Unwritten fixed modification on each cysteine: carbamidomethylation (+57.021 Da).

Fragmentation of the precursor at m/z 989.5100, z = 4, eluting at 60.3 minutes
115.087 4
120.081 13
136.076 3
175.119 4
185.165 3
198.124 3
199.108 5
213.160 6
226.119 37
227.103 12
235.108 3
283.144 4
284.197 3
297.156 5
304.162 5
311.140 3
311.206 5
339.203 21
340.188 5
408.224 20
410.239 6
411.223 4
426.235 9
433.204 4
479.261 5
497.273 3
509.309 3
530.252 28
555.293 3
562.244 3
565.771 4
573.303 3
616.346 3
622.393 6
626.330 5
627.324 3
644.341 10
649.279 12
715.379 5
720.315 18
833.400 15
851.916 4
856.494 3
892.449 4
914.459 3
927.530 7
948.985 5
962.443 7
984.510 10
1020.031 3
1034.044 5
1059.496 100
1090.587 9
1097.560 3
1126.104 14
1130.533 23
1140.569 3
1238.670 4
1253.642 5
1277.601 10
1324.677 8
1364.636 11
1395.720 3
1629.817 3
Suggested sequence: FLWPLQHGTLHFCGFKVLAPQISFAPEIASEEER (0.90)
Molecular formula: C185H272N46O49S | Calculated monoisotopic mass: 3953.9927 Da | Cleavages seen: 13 of 33 | Protein match: Ribosyldihydronicotinamide dehydrogenase [quinone] (NQO2, P16083) | Protein positions: 168-201 | Organism: Homo sapiens | Precursor neutral mass: 3954.011 Da
Annotation: 1059.496 -> y9, 226.119 -> internal-PQ, 530.252 -> y9^2, 1130.533 -> y10, 339.203 -> internal-PLQ, 720.315 -> y6, 833.400 -> y7, 120.081 -> imm F, 227.103 -> internal-PE, 649.279 -> y5, 1364.636 -> y12, 984.510 -> y18-H2O^2, 644.341 -> internal-PQISFA, 1277.601 -> y11, 426.235 -> internal-PQIS, 962.443 -> y8, 410.239 -> internal-LAPQ, 213.160 -> internal-VL, 340.188 -> internal-PEI, 297.156 -> internal-APQ, 304.162 -> y2, 199.108 -> internal-PE-CO, 565.771 -> y10^2, 175.119 -> y1, 433.204 -> y3, 851.916 -> y15^2, 411.223 -> internal-APEI, 284.197 -> internal-VLA, 235.108 -> internal-SF, 198.124 -> internal-PQ-CO, 185.165 -> internal-VL-CO, 573.303 -> internal-PQISF, 562.244 -> y4

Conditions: The analysed material came from Homo sapiens. Fragmentation used: HCD.